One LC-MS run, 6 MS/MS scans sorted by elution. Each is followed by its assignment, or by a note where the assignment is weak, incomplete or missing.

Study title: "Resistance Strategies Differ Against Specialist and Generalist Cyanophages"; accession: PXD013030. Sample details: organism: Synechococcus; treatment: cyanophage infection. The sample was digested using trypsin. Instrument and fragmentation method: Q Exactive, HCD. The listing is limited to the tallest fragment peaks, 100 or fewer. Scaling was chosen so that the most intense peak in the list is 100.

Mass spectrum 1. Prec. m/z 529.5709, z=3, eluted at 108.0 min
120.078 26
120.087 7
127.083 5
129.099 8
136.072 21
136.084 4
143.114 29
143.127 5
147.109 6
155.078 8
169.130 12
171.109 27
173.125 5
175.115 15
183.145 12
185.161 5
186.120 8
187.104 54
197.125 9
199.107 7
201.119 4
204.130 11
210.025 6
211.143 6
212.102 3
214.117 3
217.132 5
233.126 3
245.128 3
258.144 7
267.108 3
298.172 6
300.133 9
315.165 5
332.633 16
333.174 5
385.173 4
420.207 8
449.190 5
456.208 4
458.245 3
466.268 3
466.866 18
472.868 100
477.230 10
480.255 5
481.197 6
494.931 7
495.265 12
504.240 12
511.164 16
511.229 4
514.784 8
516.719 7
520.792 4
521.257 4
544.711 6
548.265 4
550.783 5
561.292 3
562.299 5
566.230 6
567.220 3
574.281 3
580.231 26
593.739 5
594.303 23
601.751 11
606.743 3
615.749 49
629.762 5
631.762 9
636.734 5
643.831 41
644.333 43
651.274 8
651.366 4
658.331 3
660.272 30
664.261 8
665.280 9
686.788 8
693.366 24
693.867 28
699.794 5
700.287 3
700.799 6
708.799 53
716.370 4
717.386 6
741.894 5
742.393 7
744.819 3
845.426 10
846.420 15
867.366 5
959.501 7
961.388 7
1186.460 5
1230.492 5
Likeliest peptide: VAPGTEAPAEPEAAAPA with a potassium ion in place of a proton (+37.956 Da) (unlocalised) (40%)
Ions assigned: 258.14 -> y3, 567.22 -> y6, 664.26 -> y7, 961.39 -> y10

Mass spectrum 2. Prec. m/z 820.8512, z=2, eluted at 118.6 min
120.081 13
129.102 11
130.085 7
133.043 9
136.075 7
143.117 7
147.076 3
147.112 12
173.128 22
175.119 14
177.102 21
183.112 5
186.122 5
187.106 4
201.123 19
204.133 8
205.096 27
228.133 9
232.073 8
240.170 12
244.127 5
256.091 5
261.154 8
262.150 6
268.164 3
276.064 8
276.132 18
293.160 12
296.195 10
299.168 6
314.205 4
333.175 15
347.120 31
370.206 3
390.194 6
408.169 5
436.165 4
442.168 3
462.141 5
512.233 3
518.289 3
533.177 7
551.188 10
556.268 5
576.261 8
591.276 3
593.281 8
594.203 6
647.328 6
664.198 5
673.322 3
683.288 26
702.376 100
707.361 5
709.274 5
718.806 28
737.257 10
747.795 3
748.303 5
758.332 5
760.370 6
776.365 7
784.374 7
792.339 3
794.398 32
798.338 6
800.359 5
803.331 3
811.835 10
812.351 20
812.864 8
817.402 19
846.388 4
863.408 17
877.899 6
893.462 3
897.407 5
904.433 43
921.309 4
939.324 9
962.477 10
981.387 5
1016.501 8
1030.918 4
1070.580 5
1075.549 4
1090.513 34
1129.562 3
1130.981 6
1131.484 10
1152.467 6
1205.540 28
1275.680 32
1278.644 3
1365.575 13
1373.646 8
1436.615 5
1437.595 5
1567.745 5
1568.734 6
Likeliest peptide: GFAC[Carbamidomethyl]DWSDPSK[Carbamidomethyl]GEK (35%); else GFAC[Carbamidomethyl]DWSDPSKGE[Carbamidomethyl]K (35%); else GFAC[Carbamidomethyl]DWSDPSKGEK[Carbamidomethyl] (5%)
Same sequence; the site is what is uncertain.
Ions assigned, taking the likeliest candidate: 120.08 -> immonium F, 129.10 -> y1-H2O, 130.09 -> y1-NH3, 133.04 -> immonium C(cam), 147.11 -> y1, 177.10 -> a2, 205.10 -> b2, 232.07 -> AC[Carbamidomethyl] internal, 276.06 -> C[Carbamidomethyl]D internal, 276.13 -> b3, 333.18 -> y3, 370.21 -> PSK[Carbamidomethyl] internal, 408.17 -> a4, 436.17 -> b4, 462.14 -> C[Carbamidomethyl]DW internal, 518.29 -> y4, 533.18 -> b5-H2O, 551.19 -> b5, 556.27 -> PSK[Carbamidomethyl]GE internal, 702.38 -> y6, 718.81 -> y12++, 747.80 -> b13++, 792.34 -> y13++, 811.84 -> precursor-H2O++, 817.40 -> y7, 904.43 -> y8, 921.31 -> b8-H2O, 939.32 -> b8, 1090.51 -> y9, 1205.54 -> y10, 1436.62 -> y12

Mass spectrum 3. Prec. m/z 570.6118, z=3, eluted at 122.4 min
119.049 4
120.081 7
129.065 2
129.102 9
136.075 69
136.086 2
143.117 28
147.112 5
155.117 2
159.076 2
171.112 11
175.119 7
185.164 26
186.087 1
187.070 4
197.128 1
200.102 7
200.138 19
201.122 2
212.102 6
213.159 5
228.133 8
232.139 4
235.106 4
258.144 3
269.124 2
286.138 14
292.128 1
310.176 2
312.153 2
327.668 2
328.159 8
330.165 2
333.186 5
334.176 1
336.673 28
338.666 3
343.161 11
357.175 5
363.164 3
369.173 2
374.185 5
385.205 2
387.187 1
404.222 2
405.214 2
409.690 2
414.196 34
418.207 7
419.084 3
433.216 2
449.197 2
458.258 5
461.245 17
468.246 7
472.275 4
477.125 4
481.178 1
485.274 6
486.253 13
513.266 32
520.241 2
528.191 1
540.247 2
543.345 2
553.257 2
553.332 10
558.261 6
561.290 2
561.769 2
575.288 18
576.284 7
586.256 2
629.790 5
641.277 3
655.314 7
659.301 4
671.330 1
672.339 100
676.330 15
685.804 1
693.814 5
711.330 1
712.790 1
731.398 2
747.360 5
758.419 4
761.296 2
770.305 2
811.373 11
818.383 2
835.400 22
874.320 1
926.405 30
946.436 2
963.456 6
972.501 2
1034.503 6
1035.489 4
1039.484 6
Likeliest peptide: [Carbamidomethyl]-AVDAVYAQYPNGATGR (80%)
Ions assigned: 129.07 -> b1, 136.08 -> immonium Y, 143.12 -> AV-CO internal, 159.08 -> TG internal, 171.11 -> AV internal, 175.12 -> y1, 187.07 -> DA internal, 200.10 -> AQ internal, 200.14 -> a2, 212.10 -> PN internal, 228.13 -> b2, 232.14 -> y2, 235.11 -> YA internal, 269.12 -> PNG internal, 286.14 -> VDA internal, 292.13 -> QY internal, 327.67 -> y7-H2O++, 328.16 -> y7-NH3++, 333.19 -> y3, 334.18 -> AVY internal, 336.67 -> y7++, 343.16 -> b3, 363.16 -> YAQ internal, 385.21 -> VDAV internal, 404.22 -> y4, 405.21 -> AVYA internal, 409.69 -> y8-NH3++, 414.20 -> b4, 418.21 -> y8++, 461.25 -> y5, 513.27 -> b5, 558.26 -> y6-NH3, 575.29 -> y6, 655.31 -> y7-NH3, 672.34 -> y7, 676.33 -> b6, 747.36 -> b7, 818.38 -> y8-NH3, 835.40 -> y8, 946.44 -> y9-NH3, 963.46 -> y9, 1034.50 -> y10

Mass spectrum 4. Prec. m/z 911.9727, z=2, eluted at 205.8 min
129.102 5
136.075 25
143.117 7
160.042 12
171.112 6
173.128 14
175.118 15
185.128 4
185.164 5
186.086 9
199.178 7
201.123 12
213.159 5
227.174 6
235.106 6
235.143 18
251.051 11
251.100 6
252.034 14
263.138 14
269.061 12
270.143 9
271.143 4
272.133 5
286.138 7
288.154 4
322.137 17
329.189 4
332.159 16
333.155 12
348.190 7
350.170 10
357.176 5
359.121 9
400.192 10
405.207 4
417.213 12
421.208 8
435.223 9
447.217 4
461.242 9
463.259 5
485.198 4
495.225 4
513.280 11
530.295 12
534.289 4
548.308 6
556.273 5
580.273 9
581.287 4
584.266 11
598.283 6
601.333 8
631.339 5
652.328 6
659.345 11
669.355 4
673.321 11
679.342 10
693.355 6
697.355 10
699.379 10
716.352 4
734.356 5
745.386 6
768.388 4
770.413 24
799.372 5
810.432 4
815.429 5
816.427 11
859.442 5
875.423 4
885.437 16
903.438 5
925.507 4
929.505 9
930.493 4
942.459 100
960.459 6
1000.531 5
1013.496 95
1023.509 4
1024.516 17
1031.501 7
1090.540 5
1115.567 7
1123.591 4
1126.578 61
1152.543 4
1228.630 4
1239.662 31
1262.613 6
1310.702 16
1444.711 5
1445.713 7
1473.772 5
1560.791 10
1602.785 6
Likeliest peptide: no peptide assigned

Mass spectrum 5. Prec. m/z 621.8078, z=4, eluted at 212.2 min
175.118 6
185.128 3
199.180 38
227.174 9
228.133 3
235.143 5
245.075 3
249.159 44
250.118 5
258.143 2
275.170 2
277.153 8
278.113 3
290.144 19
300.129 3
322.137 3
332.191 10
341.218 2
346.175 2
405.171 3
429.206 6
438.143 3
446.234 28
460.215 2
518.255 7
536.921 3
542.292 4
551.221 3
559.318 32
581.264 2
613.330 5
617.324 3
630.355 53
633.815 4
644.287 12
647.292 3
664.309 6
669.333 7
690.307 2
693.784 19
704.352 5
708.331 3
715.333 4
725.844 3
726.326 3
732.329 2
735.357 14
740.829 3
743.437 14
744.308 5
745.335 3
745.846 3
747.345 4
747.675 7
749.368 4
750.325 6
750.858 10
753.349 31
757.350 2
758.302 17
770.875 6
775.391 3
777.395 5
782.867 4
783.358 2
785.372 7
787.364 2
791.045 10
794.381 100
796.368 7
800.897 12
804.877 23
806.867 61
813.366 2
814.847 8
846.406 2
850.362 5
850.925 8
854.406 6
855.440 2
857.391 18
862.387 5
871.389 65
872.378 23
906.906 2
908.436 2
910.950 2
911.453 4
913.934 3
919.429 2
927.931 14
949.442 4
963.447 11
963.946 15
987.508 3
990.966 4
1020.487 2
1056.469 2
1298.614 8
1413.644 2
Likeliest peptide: LINYC[Carbamidomethyl]LVTGGTGPLDELAINGQK + a calcium ion in place of two protons (+37.947 Da) (site open) (90%)
Ions assigned: 199.18 -> a2, 227.17 -> b2, 258.14 -> y2-NH3, 275.17 -> y2, 300.13 -> NGQ internal, 332.19 -> y3, 341.22 -> b3, 429.21 -> y4-NH3, 438.14 -> NYC[Carbamidomethyl] internal, 446.23 -> y4, 542.29 -> y5-NH3, 559.32 -> y5, 613.33 -> y6-NH3, 630.36 -> y6, 664.31 -> b5, 725.84 -> y14++, 743.44 -> y7, 745.85 -> y15-NH3++, 777.40 -> b6, 796.37 -> y16-NH3++, 804.88 -> y16++, 854.41 -> y17++, 910.95 -> y18++, 911.45 -> y18++ 13C, 990.97 -> y19++

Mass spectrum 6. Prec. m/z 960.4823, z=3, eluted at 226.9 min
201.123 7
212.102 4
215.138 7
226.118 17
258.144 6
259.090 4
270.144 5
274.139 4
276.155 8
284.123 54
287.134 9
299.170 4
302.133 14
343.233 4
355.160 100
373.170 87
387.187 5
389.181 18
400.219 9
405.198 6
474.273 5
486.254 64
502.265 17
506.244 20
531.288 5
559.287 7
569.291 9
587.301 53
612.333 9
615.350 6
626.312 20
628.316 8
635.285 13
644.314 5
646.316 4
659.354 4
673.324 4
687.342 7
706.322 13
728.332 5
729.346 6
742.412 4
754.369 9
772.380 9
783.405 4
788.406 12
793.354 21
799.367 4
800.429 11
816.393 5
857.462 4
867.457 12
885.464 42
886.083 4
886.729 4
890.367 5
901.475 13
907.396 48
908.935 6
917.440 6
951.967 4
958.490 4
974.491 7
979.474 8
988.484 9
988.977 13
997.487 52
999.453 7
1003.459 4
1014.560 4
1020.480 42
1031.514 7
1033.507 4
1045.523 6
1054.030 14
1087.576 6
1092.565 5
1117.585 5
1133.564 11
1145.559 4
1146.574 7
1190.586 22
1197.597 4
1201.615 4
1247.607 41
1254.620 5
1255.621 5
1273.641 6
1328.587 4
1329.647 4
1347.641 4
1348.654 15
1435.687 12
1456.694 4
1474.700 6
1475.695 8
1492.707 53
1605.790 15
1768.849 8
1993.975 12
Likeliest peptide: MTEVLKGSLPQ[Deamidated]SIGSTGGLLNSAETEEK via the M+2 peak (85%)
Matched intensity: 34%
Ions assigned: 258.14 -> y2-H2O, 276.16 -> y2, 284.12 -> AET-H2O internal, 302.13 -> AET internal, 387.19 -> y3-H2O, 405.20 -> y3, 506.24 -> y4, 628.32 -> b12-NH3++, 635.29 -> y5, 706.32 -> y6, 793.35 -> y7, 890.37 -> y8-NH3, 907.40 -> y8, 1003.46 -> y9-NH3, 1020.48 -> y9, 1133.56 -> y10, 1190.59 -> y11, 1247.61 -> y12, 1255.62 -> b12-NH3, 1348.65 -> y13, 1435.69 -> y14, 1474.70 -> y15-H2O, 1475.70 -> y15-H2O 13C, 1492.71 -> y15, 1605.79 -> y16